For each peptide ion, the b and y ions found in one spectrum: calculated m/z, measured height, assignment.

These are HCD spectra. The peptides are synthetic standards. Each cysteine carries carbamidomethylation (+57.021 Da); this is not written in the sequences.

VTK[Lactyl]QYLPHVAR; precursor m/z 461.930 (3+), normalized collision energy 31
175.119,"0.28"[y1] 201.123,"0.17"[b2] 241.645,"0.08"[y4++] 246.156,"0.15"[y2] 290.172,"0.39"[y5++]
345.224,"0.13"[y3] 346.714,"0.15"[y6++] 401.239,"0.01"[b3] 403.226,"0.05"[b6++] 428.245,"0.13"[y7++]
482.283,"0.21"[y4] 529.298,"0.03"[b4] 579.336,"1.00"[y5] 592.333,"0.22"[y9++] 605.335,"0.05"[b10++]
642.857,"0.13"[y10++] 692.361,"0.09"[b5] 692.420,"0.15"[y6] 855.484,"0.33"[y7] 983.542,"0.17"[y8]
1039.557,"0.01"[b8]

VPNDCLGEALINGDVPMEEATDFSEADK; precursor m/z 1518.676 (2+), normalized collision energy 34
262.140,"0.46"[y2] 311.171,"0.32"[b3] 333.177,"0.32"[y3] 462.219,"0.35"[y4] 549.251,"0.58"[y5]
586.229,"0.40"[b5] 696.320,"0.87"[y6] 811.347,"0.68"[y7] 885.377,"0.51"[b8] 912.395,"0.52"[y8]
983.432,"0.72"[y9] 1469.610,"1.00"[y13]

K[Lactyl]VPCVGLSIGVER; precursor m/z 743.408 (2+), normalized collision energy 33
175.119,"0.17"[y1] 300.192,"0.25"[b2] 304.162,"0.04"[y2] 397.245,"0.02"[b3] 403.230,"0.02"[y3]
460.251,"0.16"[y4] 573.336,"0.11"[y5] 660.367,"0.34"[y6] 713.365,"0.02"[b6] 773.452,"0.13"[y7]
830.473,"1.00"[y8] 929.541,"0.81"[y9]

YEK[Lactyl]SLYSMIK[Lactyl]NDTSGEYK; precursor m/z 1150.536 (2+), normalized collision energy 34
147.113,"0.17"[y1] 293.113,"0.27"[b2] 310.176,"0.33"[y2] 439.219,"0.07"[y3] 493.229,"0.92"[b3]
496.240,"0.27"[y4] 580.261,"0.25"[b4] 583.272,"0.36"[y5] 684.320,"0.50"[y6] 693.345,"0.04"[b5]
799.347,"0.39"[y7] 913.390,"0.69"[y8] 1004.483,"0.05"[y16++] 1074.481,"0.04"[b8] 1113.506,"1.00"[y9]
1226.590,"0.47"[y10] 1357.630,"0.39"[y11] 1444.662,"0.81"[y12] 1607.726,"0.54"[y13] 1720.810,"0.14"[y14]
1807.842,"0.20"[y15]

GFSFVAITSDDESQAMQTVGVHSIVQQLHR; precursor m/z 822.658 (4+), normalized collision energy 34
175.119,"0.59"[y1] 205.097,"0.40"[b2] 292.129,"0.39"[b3] 312.178,"0.24"[y2] 425.262,"0.17"[y3]
439.198,"0.14"[b4] 538.266,"0.07"[b5] 553.320,"0.14"[y4] 559.315,"0.38"[y9++] 609.303,"0.23"[b6]
637.360,"0.31"[y11++] 681.379,"0.31"[y5] 686.894,"0.24"[y12++] 722.387,"0.12"[b7] 737.418,"0.14"[y13++]
780.448,"0.49"[y6] 801.447,"0.28"[y14++] 866.967,"1.00"[y15++] 893.532,"0.24"[y7] 902.486,"0.79"[y16++]
966.515,"0.29"[y17++] 980.564,"0.87"[y8] 1010.031,"0.65"[y18++] 1074.553,"0.20"[y19++] 1117.623,"0.99"[y9]
1132.066,"0.21"[y20++] 1189.579,"0.21"[y21++] 1216.691,"0.16"[y10] 1233.095,"0.24"[y22++] 1273.712,"0.77"[y11]
1283.619,"0.35"[y23++] 1372.781,"0.20"[y12] 1473.828,"0.19"[y13] 1601.887,"0.06"[y14]

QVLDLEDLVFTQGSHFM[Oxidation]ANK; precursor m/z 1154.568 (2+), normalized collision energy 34
147.113,"0.33"[y1] 228.134,"1.00"[b2] 261.156,"0.27"[y2] 341.218,"0.44"[b3] 456.245,"0.66"[b4]
479.228,"0.30"[y4] 626.297,"0.54"[y5] 763.356,"0.31"[y6] 813.399,"0.35"[b7] 907.409,"0.34"[y8]
926.483,"0.25"[b8] 1136.515,"0.76"[y10] 1283.584,"0.96"[y11] 1382.652,"0.23"[y12] 1495.736,"0.24"[y13]
1610.763,"0.23"[y14]

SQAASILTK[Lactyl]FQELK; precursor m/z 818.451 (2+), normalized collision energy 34
147.113,"0.25"[y1] 216.098,"1.00"[b2] 260.197,"0.20"[y2] 287.135,"0.65"[b3] 358.172,"0.10"[b4]
389.239,"0.09"[y3] 445.204,"0.07"[b5] 517.298,"0.14"[y4] 664.366,"0.27"[y5] 864.483,"0.13"[y6]
965.530,"0.24"[y7] 1078.614,"0.22"[y8] 1191.698,"0.09"[y9] 1278.730,"0.11"[y10] 1349.767,"0.04"[y11]

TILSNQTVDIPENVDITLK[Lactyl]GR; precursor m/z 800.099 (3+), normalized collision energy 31
175.119,"0.08"[y1] 215.139,"0.41"[b2] 232.140,"0.33"[y2] 273.174,"0.01"[y4++] 323.698,"0.01"[y5++]
328.223,"0.09"[b3] 380.240,"0.01"[y6++] 415.255,"0.09"[b4] 432.257,"0.27"[y3] 437.753,"0.01"[y7++]
487.287,"0.01"[y8++] 529.298,"0.04"[b5] 545.341,"0.26"[y4] 608.830,"0.01"[y10++] 646.388,"0.61"[y5]
657.357,"0.38"[b6] 713.899,"0.03"[y12++] 759.472,"0.34"[y6] 771.412,"0.01"[y13++] 857.473,"0.07"[b8]
871.470,"0.04"[y15++] 874.499,"1.00"[y7] 972.500,"0.20"[b9] 973.568,"0.29"[y8] 1084.078,"0.01"[b19++]
1085.584,"0.07"[b10] 1087.611,"0.22"[y9] 1092.579,"0.01"[y19++] 1182.636,"0.01"[b11] 1216.653,"0.10"[y10]
1311.679,"0.01"[b12] 1313.706,"0.36"[y11] 1425.722,"0.01"[b13] 1426.790,"0.01"[y12] 1524.790,"0.01"[b14]
1541.817,"0.02"[y13] 1640.885,"0.01"[y14] 1967.033,"0.01"[b18]

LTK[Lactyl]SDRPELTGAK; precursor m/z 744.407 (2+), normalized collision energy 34
147.113,"1.00"[y1] 215.139,"0.26"[b2] 218.150,"0.47"[y2] 275.171,"0.82"[y3] 376.219,"0.56"[y4]
415.255,"0.06"[b3] 436.253,"0.07"[y8++] 489.303,"0.24"[y5] 500.259,"0.19"[b8++] 502.287,"0.08"[b4]
556.801,"0.10"[b9++] 617.314,"0.09"[b5] 635.836,"0.11"[b11++] 637.341,"0.51"[y11++] 687.865,"0.80"[y12++]
715.398,"0.22"[y7] 773.415,"0.28"[b6] 870.468,"0.04"[b7] 871.500,"0.46"[y8] 986.527,"0.20"[y9]
999.511,"0.75"[b8] 1073.559,"0.70"[y10] 1112.595,"0.33"[b9] 1213.642,"0.38"[b10] 1270.664,"0.51"[b11]
1273.675,"0.52"[y11] 1341.701,"0.77"[b12] 1374.722,"0.13"[y12]

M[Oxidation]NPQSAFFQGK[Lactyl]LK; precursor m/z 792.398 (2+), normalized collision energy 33
147.113,"0.12"[y1] 260.197,"0.14"[y2] 262.086,"0.58"[b2] 359.138,"0.11"[b3] 460.313,"0.10"[y3]
487.197,"0.05"[b4] 517.334,"0.40"[y4] 574.229,"0.03"[b5] 613.332,"0.01"[y10++] 645.266,"0.02"[b6]
645.393,"0.21"[y5] 661.859,"0.37"[y11++] 792.461,"0.49"[y6] 939.403,"0.01"[b8] 939.530,"0.54"[y7]
1010.567,"0.40"[y8] 1097.599,"1.00"[y9] 1124.483,"0.02"[b10] 1225.658,"0.22"[y10] 1322.710,"0.82"[y11]
1436.753,"0.03"[y12]

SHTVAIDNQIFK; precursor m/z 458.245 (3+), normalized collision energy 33
147.113,"1.00"[y1] 225.098,"0.35"[b2] 268.166,"0.06"[y4++] 294.181,"0.39"[y2] 325.187,"0.10"[y5++]
326.146,"0.18"[b3] 407.265,"0.10"[y3] 425.214,"0.26"[b4] 496.251,"0.52"[b5] 649.367,"0.14"[y5]
764.394,"0.20"[y6]

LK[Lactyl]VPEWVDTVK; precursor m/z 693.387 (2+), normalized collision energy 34
147.113,"0.05"[y1] 246.181,"0.02"[y2] 314.207,"1.00"[b2] 347.229,"0.07"[y3] 413.229,"0.01"[b6++]
413.276,"0.18"[b3] 462.256,"0.12"[y4] 487.253,"0.10"[y8++] 536.787,"0.01"[y9++] 561.324,"0.08"[y5]
747.404,"0.14"[y6] 825.451,"0.01"[b6] 876.446,"0.05"[y7] 973.499,"0.92"[y8] 1072.567,"0.31"[y9]
1272.683,"0.01"[y10]

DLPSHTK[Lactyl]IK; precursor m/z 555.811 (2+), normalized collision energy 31
147.113,"0.14"[y1] 229.118,"0.09"[b2] 260.197,"0.03"[y2] 326.171,"0.02"[b3] 349.713,"0.09"[y5++]
393.229,"0.07"[y6++] 426.217,"0.01"[b7++] 441.756,"1.00"[y7++] 460.313,"0.04"[y3] 498.298,"0.02"[y8++]
550.262,"0.01"[b5] 561.361,"0.10"[y4] 651.310,"0.01"[b6] 698.420,"0.09"[y5] 785.452,"0.11"[y6]
851.426,"0.01"[b7] 882.504,"0.37"[y7] 964.510,"0.02"[b8]